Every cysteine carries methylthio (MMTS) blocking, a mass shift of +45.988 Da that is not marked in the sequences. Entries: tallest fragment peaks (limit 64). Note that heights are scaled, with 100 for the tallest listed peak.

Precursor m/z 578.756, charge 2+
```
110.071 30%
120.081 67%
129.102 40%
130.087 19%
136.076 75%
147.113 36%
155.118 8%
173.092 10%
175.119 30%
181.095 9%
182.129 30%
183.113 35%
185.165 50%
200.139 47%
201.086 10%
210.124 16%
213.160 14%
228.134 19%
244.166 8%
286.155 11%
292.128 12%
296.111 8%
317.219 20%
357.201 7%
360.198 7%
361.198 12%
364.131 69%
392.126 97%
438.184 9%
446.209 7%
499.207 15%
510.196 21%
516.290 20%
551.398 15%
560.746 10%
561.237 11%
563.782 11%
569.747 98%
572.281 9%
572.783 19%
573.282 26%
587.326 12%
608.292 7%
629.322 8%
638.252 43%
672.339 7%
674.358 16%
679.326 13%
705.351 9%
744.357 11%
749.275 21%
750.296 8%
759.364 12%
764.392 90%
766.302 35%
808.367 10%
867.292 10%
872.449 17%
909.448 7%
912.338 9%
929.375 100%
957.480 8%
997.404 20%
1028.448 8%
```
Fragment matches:
ion	m/z
y1	175.119
y2	361.198
y3	510.196
y4	638.252
y6	929.375
y7	1028.448
b2	228.134
b2-H2O	210.124
a2	200.139
parent-H2O++	569.747
Y immonium	136.076
Leading candidate: QVYQQCWR
Reliability: 0.99
Close rivals: none
Theoretical neutral mass: 1155.4954 Da
Intensity explained: 30%
Bonds covered: 6 of 7
Measured neutral mass: 1155.497 Da
Order taken from the database: Y3-Q4

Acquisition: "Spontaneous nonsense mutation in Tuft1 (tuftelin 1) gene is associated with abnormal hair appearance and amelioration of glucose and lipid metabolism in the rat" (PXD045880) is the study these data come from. The sample was prepared from Rattus norvegicus. Sample conditions: strain: BXH6 recombinant inbred; material: liver; genotype: wild type. The peptides come from proteins digested with trypsin. MS/MS on Orbitrap Exploris 480, fragmentation by HCD.